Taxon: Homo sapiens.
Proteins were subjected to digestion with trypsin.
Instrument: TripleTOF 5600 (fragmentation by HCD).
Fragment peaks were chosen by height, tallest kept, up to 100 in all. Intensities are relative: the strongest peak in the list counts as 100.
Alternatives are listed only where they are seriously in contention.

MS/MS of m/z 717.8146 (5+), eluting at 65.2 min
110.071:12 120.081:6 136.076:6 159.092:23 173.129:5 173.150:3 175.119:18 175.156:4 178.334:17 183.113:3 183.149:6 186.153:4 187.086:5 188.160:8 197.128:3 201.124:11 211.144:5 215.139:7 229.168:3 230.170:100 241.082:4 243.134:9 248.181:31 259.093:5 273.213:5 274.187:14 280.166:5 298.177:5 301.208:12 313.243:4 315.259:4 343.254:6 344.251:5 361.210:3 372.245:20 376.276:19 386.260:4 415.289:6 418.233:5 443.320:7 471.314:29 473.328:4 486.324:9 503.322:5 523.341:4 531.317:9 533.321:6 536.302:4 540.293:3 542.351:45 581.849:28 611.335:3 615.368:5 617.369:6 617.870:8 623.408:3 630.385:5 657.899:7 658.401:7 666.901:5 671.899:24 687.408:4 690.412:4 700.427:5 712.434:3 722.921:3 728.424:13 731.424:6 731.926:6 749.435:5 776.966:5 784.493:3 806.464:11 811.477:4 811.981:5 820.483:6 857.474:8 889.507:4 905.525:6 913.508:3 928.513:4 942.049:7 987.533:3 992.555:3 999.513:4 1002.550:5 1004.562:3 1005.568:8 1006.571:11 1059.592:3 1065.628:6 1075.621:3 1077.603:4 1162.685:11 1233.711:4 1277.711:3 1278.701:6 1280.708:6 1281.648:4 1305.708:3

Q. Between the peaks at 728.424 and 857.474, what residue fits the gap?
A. gap=129.050; residue=glutamate (E); residue mass=129.043

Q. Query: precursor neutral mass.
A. 3584.037 Da, obtained as 5 × (m/z − 1.00728).

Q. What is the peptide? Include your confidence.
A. [+229.1629]-AAVAWEAGK[+229.1629]PLSIEEIEVAPPK[+229.1629]AHEVR
Probability correct: 99%

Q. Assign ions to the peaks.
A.
110.071: imm H
159.092: imm W
173.129: internal LS-28
175.119: y_1
183.113: internal LS-18
183.149: internal PL-28
201.124: internal LS
211.144: internal PL
215.139: internal IE-28
230.170: intact tag
241.082: internal EE-18
243.134: internal IE
259.093: internal EE
273.213: a_1
274.187: y_2
280.166: internal PLS-18
298.177: internal PLS
301.208: b_1
344.251: a_2
372.245: b_2
415.289: internal GK[+229.1629]
443.320: a_3
471.314: b_3
486.324: internal AGK[+229.1629]
533.321: y_7(2+)
540.293: y_4
542.351: b_4
581.849: y_8(2+)
615.368: internal EAGK[+229.1629]
617.369: y_9(2+)
617.870: y_9(2+) isotope
623.408: internal APPK[+229.1629]
657.899: y_10-18(2+)
658.401: y_10-18(2+) isotope
666.901: y_10(2+)
671.899: b_9(2+)
728.424: b_5
731.424: y_11(2+)
731.926: y_11(2+) isotope
776.966: b_11(2+)
811.477: b_12-18(2+)
811.981: b_12-18(2+) isotope
820.483: b_12(2+)
857.474: b_6
889.507: internal PPK[+229.1629]AHE
928.513: b_7
1065.628: y_7
1162.685: y_8

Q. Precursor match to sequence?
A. The theoretical value, m/z 717.8140, yields a relative error of +0.9 ppm.